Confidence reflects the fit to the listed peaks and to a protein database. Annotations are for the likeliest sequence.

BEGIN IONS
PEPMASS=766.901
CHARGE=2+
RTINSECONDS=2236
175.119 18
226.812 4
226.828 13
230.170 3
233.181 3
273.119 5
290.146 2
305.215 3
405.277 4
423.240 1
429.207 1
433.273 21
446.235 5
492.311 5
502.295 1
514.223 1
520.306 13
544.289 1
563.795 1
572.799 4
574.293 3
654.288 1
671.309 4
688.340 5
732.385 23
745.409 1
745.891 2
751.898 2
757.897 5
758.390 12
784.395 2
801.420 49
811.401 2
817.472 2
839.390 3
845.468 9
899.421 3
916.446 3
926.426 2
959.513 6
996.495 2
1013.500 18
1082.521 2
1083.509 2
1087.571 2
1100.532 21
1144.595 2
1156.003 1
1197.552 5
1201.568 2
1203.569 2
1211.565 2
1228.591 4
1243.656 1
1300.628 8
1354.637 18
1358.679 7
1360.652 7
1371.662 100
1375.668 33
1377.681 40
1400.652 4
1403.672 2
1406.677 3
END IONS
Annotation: y(1)+ +R (175.119); y(2)+ +D (290.146); y(4)+ +GV (446.235); y(5)+ +Q (574.293); y(6)+ +N (688.340); y(7)+ +I (801.420); y(8)+ +D (916.446); y(9)+ +P (1013.500); y(10)+ +S (1100.532); b(1)+ +[TMTpro]-Q (433.273); b(2)+ +S (520.306); b(4)+ +PD (732.385); b(5)+ +I (845.468); b(6)+ +N (959.513); b(7)+ +Q (1087.571); b(8)+ +G (1144.595); b(9)+ +V (1243.656); b(10)+ +D (1358.679); y(2)-NH3+ (273.119); y(4)-NH3+ (429.207); y(6)-NH3+ (671.309); y(7)-NH3+ (784.395); y(8)-NH3+ (899.421); y(10)-H2O+ (1082.521); y(10)-NH3+ (1083.509); b(2)-H2O+ (502.295); a(1)+ (405.277); a(2)+ (492.311); a(5)+ (817.472); precursor-H2O++ (757.897); precursor-NH3++ (758.390); cleaved tag (305.215)
Assignment: [TMTpro]-QSPDINQGVDR - 0.99
PTMs: a TMTpro tag on the N-terminus
Calculated mass: 1531.7915 Da
Share of listed intensity explained: 48%
Precursor neutral mass: 1531.787 Da
Order taken from the database: none

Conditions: The proteins were cleaved with trypsin. Tandem mass spectra were obtained on Orbitrap Fusion Lumos.